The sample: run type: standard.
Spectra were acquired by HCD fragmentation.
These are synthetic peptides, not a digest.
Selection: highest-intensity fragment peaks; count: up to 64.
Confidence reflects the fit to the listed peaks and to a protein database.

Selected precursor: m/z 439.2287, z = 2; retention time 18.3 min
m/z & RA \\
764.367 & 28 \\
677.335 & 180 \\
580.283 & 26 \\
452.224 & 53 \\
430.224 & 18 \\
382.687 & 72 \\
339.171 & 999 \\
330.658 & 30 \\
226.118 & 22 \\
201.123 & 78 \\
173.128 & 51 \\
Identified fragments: 173.128: a2, 201.123: b2, 226.118: PQ internal, 330.658: y6-NH3²⁺, 339.171: y6²⁺, 382.687: y7²⁺, 430.224: prec-H2O²⁺, 452.224: y4, 580.283: y5, 677.335: y6, 764.367: y7
Peptide call: ISPQGYGR
Assignment confidence: 0.99
Other contenders: none close
Modified residues: none | Molecular formula: C38H60N12O12 | Error: -2.9 ppm | Intensity explained: 100% | Cleavages seen: 4 of 7